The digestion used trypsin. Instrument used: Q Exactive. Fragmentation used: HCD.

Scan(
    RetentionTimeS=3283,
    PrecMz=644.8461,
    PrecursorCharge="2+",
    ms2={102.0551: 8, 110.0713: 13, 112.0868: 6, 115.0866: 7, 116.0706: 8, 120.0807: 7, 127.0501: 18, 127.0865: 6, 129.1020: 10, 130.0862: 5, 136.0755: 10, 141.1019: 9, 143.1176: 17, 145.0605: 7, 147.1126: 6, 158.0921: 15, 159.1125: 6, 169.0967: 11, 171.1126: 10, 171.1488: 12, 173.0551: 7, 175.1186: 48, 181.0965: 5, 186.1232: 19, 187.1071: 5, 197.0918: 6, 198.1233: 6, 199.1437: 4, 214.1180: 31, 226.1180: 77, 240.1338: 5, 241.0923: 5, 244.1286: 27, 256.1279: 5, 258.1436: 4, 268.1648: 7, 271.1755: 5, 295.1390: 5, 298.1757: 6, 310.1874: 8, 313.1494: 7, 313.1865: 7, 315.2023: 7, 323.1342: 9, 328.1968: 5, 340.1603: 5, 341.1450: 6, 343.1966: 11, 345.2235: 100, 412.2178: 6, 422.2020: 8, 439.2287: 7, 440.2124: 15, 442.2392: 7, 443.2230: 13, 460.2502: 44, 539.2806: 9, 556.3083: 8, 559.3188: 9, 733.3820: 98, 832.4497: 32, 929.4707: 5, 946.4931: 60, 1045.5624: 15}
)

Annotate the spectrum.
y1 175.1186
y3 345.2235
y4 460.2502
y5 559.3188
y7 733.3820
y8 832.4497
y9 946.4931
y10 1045.5624
b2 145.0605
b3 244.1286
b4 343.1966
b6 556.3083
y1-NH3 158.0921
y2-NH3 271.1755
y3-NH3 328.1968
y4-H2O 442.2392
y4-NH3 443.2230
y9-NH3 929.4707
b2-H2O 127.0501
b3-H2O 226.1180
b5-H2O 439.2287
b5-NH3 440.2124
b6-NH3 539.2806
a4 315.2023
internal GI-CO 143.1176
internal SV-CO 159.1125
internal SV-H2O 169.0967
internal GI 171.1126
internal VV-CO 171.1488
internal N[Deamidated]G 173.0551
internal VN-CO 186.1232
internal SV 187.1071
internal VV 199.1437
internal VN 214.1180
internal VVN 313.1865
R-NH3 immonium 112.0868

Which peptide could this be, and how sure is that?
{"GSVVNVSSVN[Deamidated]GIR": 0.99}